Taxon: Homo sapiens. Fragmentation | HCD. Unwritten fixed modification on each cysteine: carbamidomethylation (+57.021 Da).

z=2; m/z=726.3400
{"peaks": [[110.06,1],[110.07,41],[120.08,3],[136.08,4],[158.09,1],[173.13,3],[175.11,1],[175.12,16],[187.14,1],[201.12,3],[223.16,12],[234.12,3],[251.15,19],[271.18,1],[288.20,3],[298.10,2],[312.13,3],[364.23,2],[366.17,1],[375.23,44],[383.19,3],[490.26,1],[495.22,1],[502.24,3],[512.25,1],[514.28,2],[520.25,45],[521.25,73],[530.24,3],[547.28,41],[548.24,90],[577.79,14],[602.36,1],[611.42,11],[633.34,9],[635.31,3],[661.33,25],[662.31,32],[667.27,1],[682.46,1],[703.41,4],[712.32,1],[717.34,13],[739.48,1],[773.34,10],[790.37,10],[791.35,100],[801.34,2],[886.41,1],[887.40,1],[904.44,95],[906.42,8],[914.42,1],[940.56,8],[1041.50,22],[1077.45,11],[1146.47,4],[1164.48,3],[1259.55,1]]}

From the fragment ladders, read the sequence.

The precursor m/z of 726.3400 at charge 2+ translates to a neutral mass of 1450.665 Da.

y series, read from the C-terminus, starting from water plus a proton (19.018):
y1 175.12: +156.10 = R
y2 288.20: +113.08 = L/I
y3 375.23: +87.03 = S
y4 490.26: +115.03 = D
y5 547.28: +57.02 = G
y6 662.31: +115.03 = D
y7 791.35: +129.04 = E
y8 904.44: +113.09 = L/I
y9 1041.50: +137.06 = H
The gap from the last y ion to the whole peptide (MH+) is 410.17, which corresponds to a gap of unknown composition

Starting from a proton (1.007), the b series reads from the N-terminus:
b 298.10: +297.09 = possibly C(+57.02) + H (order not shown)
b 548.24: +250.14 = possibly H + L/I (order not shown)
b 661.33: +113.09 = L/I
b 790.37: +129.04 = E
b 1077.45: +287.08 = a gap of unknown composition
b 1164.48: +87.03 = S
Remaining mass between the last b ion and MH+ - H2O: 269.18 = possibly L/I + R (order not shown)

Between the cleavages of b 298.10 and y 1041.50, by the precursor mass: 113.08 = L/I

These steps get as far as <297.09>LHLEDGDSLR, leaving the gaps open. Any L could be I.

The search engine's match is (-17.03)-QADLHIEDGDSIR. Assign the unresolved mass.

(-17.03)-QAD accounts for the 297.09 gap (calc. 297.096).
The peptide's calculated mass is 1450.669 Da.

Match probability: 0.99
Assignments:
Imm-H 110.07
y1-17 158.09
SI-28 internal 173.13
y1 175.12
SI internal 201.12
LH-28 internal 223.16
LH internal 251.15
y2-17 271.18
y2 288.20
b3 298.10
LHI internal 364.23
y3 375.23
y4 490.26
HIED internal 495.22
y9-18^2 512.25
a5 520.25
y9^2 521.25
b5-18 530.24
y5 547.28
b5 548.24
y10^2 577.79
a6 633.34
y11^2 635.31
b6 661.33
y6 662.31
parent-18^2 717.34
b7-17 773.34
b7 790.37
y7 791.35
y8 904.44
y9 1041.50
b10 1077.45
b11-18 1146.47
b11 1164.48
b12-18 1259.55